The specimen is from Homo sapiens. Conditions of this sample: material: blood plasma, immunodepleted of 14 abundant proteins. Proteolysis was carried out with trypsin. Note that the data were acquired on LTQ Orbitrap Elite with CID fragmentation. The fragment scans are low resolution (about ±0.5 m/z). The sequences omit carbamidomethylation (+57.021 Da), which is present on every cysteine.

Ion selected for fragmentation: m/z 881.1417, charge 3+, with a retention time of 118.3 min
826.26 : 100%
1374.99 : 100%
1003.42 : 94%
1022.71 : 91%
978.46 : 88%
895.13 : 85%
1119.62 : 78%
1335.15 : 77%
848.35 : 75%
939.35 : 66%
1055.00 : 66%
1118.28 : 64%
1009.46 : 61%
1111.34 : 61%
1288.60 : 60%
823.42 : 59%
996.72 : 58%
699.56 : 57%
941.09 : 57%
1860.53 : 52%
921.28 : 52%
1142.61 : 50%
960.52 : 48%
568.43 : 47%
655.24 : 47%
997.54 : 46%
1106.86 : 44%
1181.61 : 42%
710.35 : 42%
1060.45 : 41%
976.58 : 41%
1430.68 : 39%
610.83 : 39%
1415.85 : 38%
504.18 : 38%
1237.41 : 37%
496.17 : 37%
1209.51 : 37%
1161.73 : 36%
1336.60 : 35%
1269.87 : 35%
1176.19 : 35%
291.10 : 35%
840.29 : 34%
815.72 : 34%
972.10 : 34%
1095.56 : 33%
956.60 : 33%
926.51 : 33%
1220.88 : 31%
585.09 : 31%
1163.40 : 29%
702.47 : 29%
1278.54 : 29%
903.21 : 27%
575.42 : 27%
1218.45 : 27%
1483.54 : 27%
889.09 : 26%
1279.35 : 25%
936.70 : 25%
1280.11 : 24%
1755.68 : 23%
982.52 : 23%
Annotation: 291.10 y3, 996.72 y10, 823.42 b16^2, 1176.19 b23^2, 1163.40 y12-NH3, 702.47 y15-H2O^2, 997.54 y10 isotope
Likeliest peptide: (+27.99)-LHLETDSLALVALGALDTALYAAGSK (speculative, 30%); else other (fair, 70%)